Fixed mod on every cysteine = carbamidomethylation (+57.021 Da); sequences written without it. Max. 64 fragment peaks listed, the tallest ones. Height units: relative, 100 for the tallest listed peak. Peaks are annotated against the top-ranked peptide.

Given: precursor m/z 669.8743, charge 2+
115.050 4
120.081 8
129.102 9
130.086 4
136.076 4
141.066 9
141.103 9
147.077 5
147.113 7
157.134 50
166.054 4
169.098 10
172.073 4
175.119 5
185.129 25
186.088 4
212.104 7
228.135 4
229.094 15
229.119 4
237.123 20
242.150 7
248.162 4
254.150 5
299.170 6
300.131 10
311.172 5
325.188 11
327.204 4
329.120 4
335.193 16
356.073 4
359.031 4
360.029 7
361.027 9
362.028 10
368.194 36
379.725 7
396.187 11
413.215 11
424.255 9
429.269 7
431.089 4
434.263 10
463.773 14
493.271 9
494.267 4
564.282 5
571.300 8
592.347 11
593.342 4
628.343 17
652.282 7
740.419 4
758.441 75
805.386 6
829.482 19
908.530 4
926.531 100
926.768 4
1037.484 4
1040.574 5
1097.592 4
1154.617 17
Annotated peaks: 147.113: y1 +K, 248.162: y2 +T, 335.193: y3 +S, 434.263: y4 +V, 758.441: y7 +PNI, 379.725: y7 2+, 829.482: y8 +A, 926.531: y9 +P, 463.773: y9 2+, 1040.574: y10 +N, 1097.592: y11 +G, 1154.617: y12 +G, 185.129: b2 +AL, 242.150: b3 +G, 299.170: b4 +G, 413.215: b5 +N, 129.102: y1-H2O, 130.086: y1-NH3, 908.530: y9-H2O, 396.187: b5-NH3, 564.282: b7-NH3, 157.134: a2, 115.050: int. GG, 141.103: int. PA-CO, 169.098: int. PA, 172.073: int. GN, 212.104: int. NP, 228.135: int. NI, 229.094: int. GGN, 325.188: int. PNI, 327.204: int. NIV, 424.255: int. PNIV, 592.347: int. PAPNIV
Peptide candidates:
#1 ALGGNPAPNIVSTK	99%
Theoretical neutral mass: 1337.7303 Da | Mass error: +2.8 ppm | Explained intensity: 68% | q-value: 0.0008 | Protein: Aminopeptidase (anpepb.1, A4FUN4) | Precursor neutral mass: 1337.734 Da | Stretches of unproven order: A1-L2, P8-I10

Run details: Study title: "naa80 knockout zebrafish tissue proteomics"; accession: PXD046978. Taxonomy: Danio rerio. Experimental condition: material: gut; genotype: wild type. The digest was prepared with trypsin. Tandem mass spectra were obtained on Orbitrap Exploris 480 by means of HCD fragmentation.